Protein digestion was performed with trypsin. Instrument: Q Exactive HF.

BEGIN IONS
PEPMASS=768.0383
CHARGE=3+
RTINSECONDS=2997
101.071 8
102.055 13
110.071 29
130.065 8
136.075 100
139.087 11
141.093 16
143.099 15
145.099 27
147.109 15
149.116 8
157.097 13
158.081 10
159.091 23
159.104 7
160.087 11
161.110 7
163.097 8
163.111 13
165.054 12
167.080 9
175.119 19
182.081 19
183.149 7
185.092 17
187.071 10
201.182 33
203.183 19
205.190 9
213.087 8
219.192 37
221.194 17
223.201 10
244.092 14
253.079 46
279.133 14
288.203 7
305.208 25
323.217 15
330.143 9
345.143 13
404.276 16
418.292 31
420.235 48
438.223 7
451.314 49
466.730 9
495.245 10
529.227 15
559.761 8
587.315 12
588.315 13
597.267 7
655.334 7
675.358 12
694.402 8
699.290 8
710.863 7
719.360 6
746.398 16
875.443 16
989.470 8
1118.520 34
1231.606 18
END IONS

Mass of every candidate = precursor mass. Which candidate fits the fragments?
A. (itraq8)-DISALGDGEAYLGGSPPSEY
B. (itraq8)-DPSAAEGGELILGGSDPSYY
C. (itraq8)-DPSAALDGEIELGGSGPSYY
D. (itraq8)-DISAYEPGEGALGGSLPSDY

B
b and y ions that find a matching peak: 2 for A, 10 for B, 6 for C and 2 for D.

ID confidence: almost certain
Matched peaks: 136.08: immonium Y, 420.24: b1, 1118.52: b9, 182.08: y1, 1231.61: b10, 746.40: b5, 875.44: b6, 529.23: y4, 244.09: internal-EGG, 102.06: immonium E, 345.14: y2, 675.36: b4, 989.47: b8